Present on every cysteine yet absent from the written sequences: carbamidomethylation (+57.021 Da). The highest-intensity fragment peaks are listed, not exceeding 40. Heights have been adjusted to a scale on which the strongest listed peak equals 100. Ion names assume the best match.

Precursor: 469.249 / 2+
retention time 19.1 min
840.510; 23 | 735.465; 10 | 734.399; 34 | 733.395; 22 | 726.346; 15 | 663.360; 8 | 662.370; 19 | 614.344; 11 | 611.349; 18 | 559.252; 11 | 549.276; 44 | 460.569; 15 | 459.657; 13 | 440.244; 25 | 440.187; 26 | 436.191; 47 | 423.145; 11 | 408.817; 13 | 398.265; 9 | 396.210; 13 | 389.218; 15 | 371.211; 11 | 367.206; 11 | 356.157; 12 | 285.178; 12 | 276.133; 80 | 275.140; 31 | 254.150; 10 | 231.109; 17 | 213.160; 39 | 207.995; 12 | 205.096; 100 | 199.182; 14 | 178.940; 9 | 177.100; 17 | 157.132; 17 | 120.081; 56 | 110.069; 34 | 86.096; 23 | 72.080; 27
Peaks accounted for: 436.191 -> y3, 549.276 -> y4, 275.140 -> y4^2, 662.370 -> y5, 733.395 -> y6, 367.206 -> y6^2, 205.096 -> b2, 276.133 -> b3, 389.218 -> b4, 371.211 -> b4-H2O, 177.100 -> a2, 86.096 -> immonium L/I, 120.081 -> immonium F
Suggested sequence: GFALITCR
Posterior probability: 95%
Mods: only the fixed ones
Molecular formula: C41H68N12O11S
Calculated monoisotopic mass: 936.4851 Da
Bond coverage: 4 of 7
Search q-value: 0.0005
Observed mass: 936.483 Da
Order not shown by the fragments: G1-F2, T6-R8

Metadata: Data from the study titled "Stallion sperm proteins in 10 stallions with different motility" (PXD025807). The sample derives from Equus caballus. Sample conditions: material: spermatozoa; method: reversed-phase UHPLC, positive ESI, Q-TOF, auto MS/MS, label-free. The proteins underwent trypsin digestion. The data were collected using CID fragmentation.